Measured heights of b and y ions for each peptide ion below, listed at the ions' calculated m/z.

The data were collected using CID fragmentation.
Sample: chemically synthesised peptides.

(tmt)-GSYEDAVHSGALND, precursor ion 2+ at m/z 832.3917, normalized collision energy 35
(248.09,10) "y2"
(361.17,2) "y3"
(374.22,1) "b2"
(537.29,3) "b3"
(544.76,20) "b8(2+)"
(576.26,7) "y6"
(588.28,21) "b9(2+)"
(616.79,26) "b10(2+)"
(645.78,2) "y12(2+)"
(652.31,100) "b11(2+)"
(666.33,7) "b4"
(708.85,60) "b12(2+)"
(713.32,28) "y7"
(765.87,65) "b13(2+)"
(781.36,37) "b5"
(812.39,5) "y8"
(852.39,19) "b6"
(883.43,13) "y9"
(951.46,59) "b7"
(998.45,2) "y10"
(1088.52,29) "b8"
(1175.55,7) "b9"
(1290.56,1) "y12"
(1303.61,2) "b11"
(1416.70,9) "b12"

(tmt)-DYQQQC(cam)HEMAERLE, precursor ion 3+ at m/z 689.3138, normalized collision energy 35
(345.20,20) "b1"
(417.25,13) "y3"
(508.26,37) "b2"
(546.29,17) "y4"
(587.75,13) "y9(2+)"
(595.27,37) "b7(2+)"
(617.33,40) "y5"
(636.32,43) "b3"
(651.78,13) "y10(2+)"
(659.79,80) "b8(2+)"
(725.31,27) "b9(2+)"
(748.37,67) "y6"
(760.83,20) "b10(2+)"
(764.38,27) "b4"
(779.84,10) "y12(2+)"
(825.35,43) "b11(2+)"
(861.37,33) "y13(2+)"
(877.41,63) "y7"
(892.44,27) "b5"
(903.40,100) "b12(2+)"
(959.94,3) "b13(2+)"
(1014.47,27) "y8"
(1052.47,23) "b6"
(1174.50,10) "y9"

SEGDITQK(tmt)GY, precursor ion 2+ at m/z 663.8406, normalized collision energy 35
(217.08,3) "b2"
(274.10,2) "b3"
(389.13,14) "b4"
(413.24,3) "y5(2+)"
(469.78,3) "y6(2+)"
(502.21,20) "b5"
(527.29,14) "y7(2+)"
(544.79,64) "b8(2+)"
(555.80,22) "y8(2+)"
(573.30,49) "b9(2+)"
(596.36,49) "y3"
(603.26,14) "b6"
(620.32,5) "y9(2+)"
(724.42,39) "y4"
(731.32,12) "b7"
(825.47,100) "y5"
(938.55,14) "y6"
(1053.58,3) "y7"
(1110.60,7) "y8"

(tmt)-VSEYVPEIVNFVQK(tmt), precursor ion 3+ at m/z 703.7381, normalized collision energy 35
(302.21,1) "y3(2+)"
(329.24,3) "b1"
(375.74,5) "y4(2+)"
(376.28,59) "y1"
(416.27,3) "b2"
(432.76,1) "y5(2+)"
(482.29,5) "y6(2+)"
(504.33,100) "y2"
(538.84,4) "y7(2+)"
(545.31,3) "b3"
(603.40,66) "y3"
(651.88,30) "y9(2+)"
(708.38,3) "b4"
(750.47,14) "y4"
(782.95,3) "y11(2+)"
(807.45,59) "b5"
(847.47,7) "y12(2+)"
(864.51,26) "y5"
(890.99,70) "y13(2+)"
(904.50,1) "b6"
(963.58,5) "y6"
(1033.54,7) "b7"
(1146.62,14) "b8"
(1245.69,9) "b9"
(1359.74,1) "b10"

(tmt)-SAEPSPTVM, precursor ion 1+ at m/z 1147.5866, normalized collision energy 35
(388.24,9) "b2"
(447.23,6) "y4"
(517.28,72) "b3"
(614.33,7) "b4"
(631.31,13) "y6"
(701.37,41) "b5"
(760.35,1) "y7"
(798.42,1) "b6"
(899.47,34) "b7"
(998.54,100) "b8"

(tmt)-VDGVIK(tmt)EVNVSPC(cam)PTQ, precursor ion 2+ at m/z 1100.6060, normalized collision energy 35
(329.24,5) "b1"
(345.18,24) "y3"
(444.27,38) "b2"
(501.29,5) "b3"
(505.21,7) "y4"
(600.36,17) "b4"
(602.26,50) "y5"
(649.91,10) "b8(2+)"
(689.29,33) "y6"
(706.93,40) "b9(2+)"
(713.44,14) "b5"
(744.39,7) "y11(2+)"
(756.46,48) "b10(2+)"
(799.98,60) "b11(2+)"
(800.93,14) "y12(2+)"
(878.98,5) "y14(2+)"
(902.40,7) "y8"
(928.52,100) "b13(2+)"
(1001.47,36) "y9"
(1027.57,76) "b15(2+)"
(1070.70,29) "b6"
(1130.51,2) "y10"
(1199.74,24) "b7"
(1298.81,29) "b8"
(1412.85,26) "b9"
(1487.77,12) "y11"
(1511.92,57) "b10"
(1598.95,55) "b11"
(1600.86,24) "y12"
(1756.95,14) "y14"
(1856.04,7) "b13"